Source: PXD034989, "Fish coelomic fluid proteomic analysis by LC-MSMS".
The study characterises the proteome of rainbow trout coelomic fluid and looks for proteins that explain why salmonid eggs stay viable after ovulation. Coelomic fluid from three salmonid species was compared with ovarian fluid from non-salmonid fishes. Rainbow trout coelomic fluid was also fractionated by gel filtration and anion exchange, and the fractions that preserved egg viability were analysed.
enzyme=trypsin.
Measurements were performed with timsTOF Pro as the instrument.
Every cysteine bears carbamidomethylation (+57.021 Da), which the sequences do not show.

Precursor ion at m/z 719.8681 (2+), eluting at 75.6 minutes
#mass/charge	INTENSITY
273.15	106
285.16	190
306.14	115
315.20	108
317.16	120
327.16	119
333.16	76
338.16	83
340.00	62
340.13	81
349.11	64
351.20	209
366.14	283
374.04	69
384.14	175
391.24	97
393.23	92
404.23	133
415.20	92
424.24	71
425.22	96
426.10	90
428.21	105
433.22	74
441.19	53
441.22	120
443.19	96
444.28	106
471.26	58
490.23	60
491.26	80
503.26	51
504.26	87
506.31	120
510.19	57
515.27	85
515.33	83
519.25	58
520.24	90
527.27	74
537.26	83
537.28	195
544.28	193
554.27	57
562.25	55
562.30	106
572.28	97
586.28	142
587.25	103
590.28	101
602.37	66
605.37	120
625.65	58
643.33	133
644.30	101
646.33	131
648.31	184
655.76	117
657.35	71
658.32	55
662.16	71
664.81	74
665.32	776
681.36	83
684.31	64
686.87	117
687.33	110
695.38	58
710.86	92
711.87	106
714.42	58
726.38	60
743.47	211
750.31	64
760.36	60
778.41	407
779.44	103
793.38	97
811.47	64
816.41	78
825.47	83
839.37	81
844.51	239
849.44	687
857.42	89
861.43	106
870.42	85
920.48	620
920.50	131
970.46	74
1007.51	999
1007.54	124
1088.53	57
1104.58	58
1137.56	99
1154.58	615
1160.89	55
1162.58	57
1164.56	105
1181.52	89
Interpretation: GGVAFSAALQDAFGK (prob. 0.99)
Modifications: none
Elemental formula: C65H99N17O20
Precursor mass error: -2.5 ppm
Matched intensity: 43%
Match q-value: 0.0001
Neutral mass: 1437.722 Da
Residues whose order the peaks leave open: G1-A4, D11-A12, F13-K15
Peak assignments: 285.16 b4, 306.14 int. AFS, 351.20 y3, 404.23 y4-H2O, 491.26 a6, 504.26 y10²⁺, 519.25 b6, 520.24 y5-NH3, 537.26 y5, 572.28 b7-H2O, 643.33 b8-H2O, 648.31 y6-NH3, 665.32 y6, 710.86 precursor-H2O²⁺, 778.41 y7, 849.44 y8, 920.48 y9, 1007.51 y10, 1088.53 b12, 1137.56 y11-NH3, 1154.58 y11